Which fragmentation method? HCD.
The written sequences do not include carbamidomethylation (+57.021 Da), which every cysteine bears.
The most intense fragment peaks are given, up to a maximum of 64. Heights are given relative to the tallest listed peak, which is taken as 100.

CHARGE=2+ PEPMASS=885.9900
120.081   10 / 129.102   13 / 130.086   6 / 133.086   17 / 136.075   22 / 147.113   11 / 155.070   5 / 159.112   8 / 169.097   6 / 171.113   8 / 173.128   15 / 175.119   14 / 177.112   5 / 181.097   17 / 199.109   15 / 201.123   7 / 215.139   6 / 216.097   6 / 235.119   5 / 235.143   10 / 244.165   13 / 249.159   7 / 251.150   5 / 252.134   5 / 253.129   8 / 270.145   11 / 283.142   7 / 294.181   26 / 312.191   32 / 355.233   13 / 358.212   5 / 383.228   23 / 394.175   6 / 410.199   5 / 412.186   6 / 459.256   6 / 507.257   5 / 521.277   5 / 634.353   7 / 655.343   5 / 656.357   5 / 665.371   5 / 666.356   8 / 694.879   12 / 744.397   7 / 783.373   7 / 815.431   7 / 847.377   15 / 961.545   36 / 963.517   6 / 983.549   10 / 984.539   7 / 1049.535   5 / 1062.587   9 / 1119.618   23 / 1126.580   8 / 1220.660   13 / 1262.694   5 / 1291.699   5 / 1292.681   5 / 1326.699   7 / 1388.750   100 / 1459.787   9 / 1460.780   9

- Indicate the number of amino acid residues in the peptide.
  It contains 18 residues.

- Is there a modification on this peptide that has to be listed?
  Nope.

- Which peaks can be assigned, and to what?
  175.119 [y1+]; 666.356 [y6+]; 961.545 [y9+]; 1062.587 [y10+]; 1119.618 [y11+]; 1220.660 [y12+]; 1291.699 [y13+]; 1388.750 [y14+]; 694.879 [y14++]; 1459.787 [y15+]; 199.109 [b2+]; 312.191 [b3+]; 383.228 [b4+]; 181.097 [b2-H2O+]; 294.181 [b3-H2O+]; 634.353 [b7-H2O+]; 171.113 [a2+]; 355.233 [a4+]; 169.097 [internal AP]; 215.139 [internal TL]; 252.134 [internal PAT-H2O]; 270.145 [internal PAT]; 136.075 [Imm-Y]; 1460.780 [y15+ M+1]

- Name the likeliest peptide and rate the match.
  - PTLAPATGTPVVGGLTYR [99%]

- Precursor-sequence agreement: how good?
  Theoretical m/z 885.9911; mass error -1.2 ppm.